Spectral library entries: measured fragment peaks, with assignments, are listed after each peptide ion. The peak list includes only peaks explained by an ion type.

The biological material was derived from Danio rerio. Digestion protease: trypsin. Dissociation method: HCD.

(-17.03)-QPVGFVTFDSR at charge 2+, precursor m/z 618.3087
129.103 4 internal-VG-CO
157.098 15 internal-VG
158.093 6 y1-NH3
173.129 4 internal-VT-CO
175.119 13 y1
177.103 16 internal-GF-CO
181.098 18 a2
201.124 8 internal-VT
205.098 8 internal-GF
209.093 21 b2
245.125 6 y2-NH3
262.152 100 y2
280.166 42 a3
304.166 6 internal-VGF
308.161 19 b3
337.188 10 a4
360.153 5 y3-NH3
365.183 84 b4
377.179 13 y3
484.257 31 a5
507.222 4 y4-NH3
512.252 12 b5
524.248 19 y4
625.296 90 y5
706.353 6 y6-H2O
724.364 92 y6
871.433 15 y7
928.454 26 y8
929.458 28 y8 13C
1027.524 7 y9
1028.525 8 y9 13C
Certainty: near certain, 99%

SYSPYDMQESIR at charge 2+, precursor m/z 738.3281
157.098 15 internal-SP-CO
175.119 13 y1
185.093 12 internal-SP
223.108 100 a2
233.129 29 internal-PY-CO
251.103 43 b2
261.124 8 internal-PY
288.204 3 y2
320.125 4 b3-H2O
330.145 7 internal-YSP-H2O
338.135 9 b3
348.157 4 internal-YSP
375.236 13 y3
376.151 18 internal-PYD
463.183 8 internal-SPYD
504.279 12 y4
569.765 50 y9²⁺
604.276 8 y10-H2O²⁺
613.281 8 y10²⁺
615.312 3 y5-NH3
632.338 21 y5
763.378 47 y6
878.406 84 y7
1041.469 66 y8
1121.498 3 y9-NH3
1138.523 94 y9
1207.543 3 y10-H2O
1225.554 42 y10
Certainty: near certain, 99%

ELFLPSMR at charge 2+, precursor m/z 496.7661
104.053 2 imm(M)
120.081 54 imm(F)
175.119 12 y1
185.093 1 internal-PS
215.140 42 a2
225.124 5 b2-H2O
233.165 10 internal-LF-CO
243.135 23 b2
245.626 12 y4²⁺
261.161 4 internal-LF
302.169 1 y5²⁺
372.193 7 b3-H2O
376.166 2 y3-NH3
390.204 4 b3
393.192 6 y3
472.235 3 y4-H2O
473.219 11 y4-NH3
490.245 100 y4
603.330 20 y5
750.398 45 y6
Certainty: near certain, 98%